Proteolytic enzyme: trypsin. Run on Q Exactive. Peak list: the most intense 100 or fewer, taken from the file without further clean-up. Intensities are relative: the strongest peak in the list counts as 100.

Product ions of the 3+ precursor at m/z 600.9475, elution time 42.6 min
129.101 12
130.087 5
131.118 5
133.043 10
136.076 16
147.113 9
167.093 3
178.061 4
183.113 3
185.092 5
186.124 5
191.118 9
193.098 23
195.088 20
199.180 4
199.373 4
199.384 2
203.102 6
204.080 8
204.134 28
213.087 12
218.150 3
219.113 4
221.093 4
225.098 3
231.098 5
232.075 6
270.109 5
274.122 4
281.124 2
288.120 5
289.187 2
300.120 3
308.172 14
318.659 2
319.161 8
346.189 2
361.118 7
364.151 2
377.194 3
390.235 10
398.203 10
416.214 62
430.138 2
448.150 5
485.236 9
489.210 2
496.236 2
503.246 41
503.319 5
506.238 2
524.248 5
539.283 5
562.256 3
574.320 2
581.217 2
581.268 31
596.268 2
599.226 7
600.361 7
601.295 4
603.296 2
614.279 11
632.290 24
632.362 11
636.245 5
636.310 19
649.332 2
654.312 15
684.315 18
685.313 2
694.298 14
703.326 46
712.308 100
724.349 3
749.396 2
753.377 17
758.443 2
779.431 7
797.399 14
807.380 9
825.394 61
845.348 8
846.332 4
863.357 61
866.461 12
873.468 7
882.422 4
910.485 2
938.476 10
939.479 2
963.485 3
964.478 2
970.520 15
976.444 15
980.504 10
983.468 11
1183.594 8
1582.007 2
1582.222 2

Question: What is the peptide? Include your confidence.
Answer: GHISEGMLLC[Carbamidomethyl]AESPDGK
Confidence in the match: very high
Competing matches: none

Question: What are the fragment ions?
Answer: y1 at 147.113, y2 at 204.134, y3 at 319.161, y4 at 416.214, y5 at 503.246, y6 at 632.290, y7 at 703.326, y8 at 863.357, y9 at 976.444, b2 at 195.088, b3 at 308.172, b5 at 524.248, b6 at 581.268, b7 at 712.308, b8 at 825.394, b9 at 938.476, y1-H2O at 129.101, y1-NH3 at 130.087, y2-H2O at 186.124, y4-H2O at 398.203, y5-H2O at 485.236, y6-H2O at 614.279, y8-H2O at 845.348, y8-NH3 at 846.332, b4-H2O at 377.194, b5-H2O at 506.238, b7-H2O at 694.298, b8-H2O at 807.380, a2 at 167.093, a7 at 684.315, a8 at 797.399, a9 at 910.485, internal SP at 185.092, internal C[Carbamidomethyl]A-CO at 204.080, internal PD at 213.087, internal C[Carbamidomethyl]A at 232.075, internal PDG at 270.109, internal LC[Carbamidomethyl] at 274.122, internal AES at 288.120, internal SPD at 300.120, internal C[Carbamidomethyl]AE at 361.118, internal C[Carbamidomethyl]AES at 448.150, C(cam) immonium at 133.043, a7 iso1 at 685.313, b9 iso1 at 939.479
Probable co-eluting peptide: GYNSFEITAAK (2+, m/z 600.80): y2 at 218.150, b2 at 221.093, y3 at 289.187, y4 at 390.235, y5 at 503.319, y6 at 632.362, y7 at 779.431, y8 at 866.461, y9 at 980.504